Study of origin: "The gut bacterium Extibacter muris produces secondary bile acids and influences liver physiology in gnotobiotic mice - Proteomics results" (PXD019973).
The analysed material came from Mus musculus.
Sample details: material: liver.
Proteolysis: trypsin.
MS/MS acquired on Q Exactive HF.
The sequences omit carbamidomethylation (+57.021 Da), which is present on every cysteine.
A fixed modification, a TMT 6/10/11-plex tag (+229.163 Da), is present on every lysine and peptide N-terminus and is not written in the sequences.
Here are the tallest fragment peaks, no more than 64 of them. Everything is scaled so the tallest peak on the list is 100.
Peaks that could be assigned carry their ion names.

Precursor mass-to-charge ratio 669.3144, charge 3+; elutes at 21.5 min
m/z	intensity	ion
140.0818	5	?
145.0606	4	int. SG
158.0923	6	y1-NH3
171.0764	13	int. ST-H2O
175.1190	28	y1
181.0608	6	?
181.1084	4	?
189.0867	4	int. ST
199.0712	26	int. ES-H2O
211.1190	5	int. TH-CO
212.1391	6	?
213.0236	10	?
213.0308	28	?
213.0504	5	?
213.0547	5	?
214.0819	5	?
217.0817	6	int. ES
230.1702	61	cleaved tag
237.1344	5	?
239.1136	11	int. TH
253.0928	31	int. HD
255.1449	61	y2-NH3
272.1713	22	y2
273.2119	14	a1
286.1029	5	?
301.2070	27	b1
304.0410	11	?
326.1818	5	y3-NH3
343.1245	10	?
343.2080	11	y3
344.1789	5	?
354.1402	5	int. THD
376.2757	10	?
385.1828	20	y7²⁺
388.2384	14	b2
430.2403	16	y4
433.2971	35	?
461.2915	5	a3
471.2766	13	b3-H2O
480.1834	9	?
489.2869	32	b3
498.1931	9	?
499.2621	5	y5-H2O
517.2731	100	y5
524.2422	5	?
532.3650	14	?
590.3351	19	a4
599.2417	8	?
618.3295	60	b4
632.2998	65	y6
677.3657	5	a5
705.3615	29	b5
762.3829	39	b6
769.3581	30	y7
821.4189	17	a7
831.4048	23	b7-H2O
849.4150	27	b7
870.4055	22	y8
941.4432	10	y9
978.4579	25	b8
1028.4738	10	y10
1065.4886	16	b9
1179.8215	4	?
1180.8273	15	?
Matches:
  ASTESGSESATHDSSAPR, probability 99%
Cleavages seen: 17 of 17 | From protein: Small ribosomal subunit protein bS1m (Mrps28, Q9CY16) | Position in protein: 29-46 | Taxon: Mus musculus | Cleavage: one end was not made by the enzyme | Stretches of unproven order: none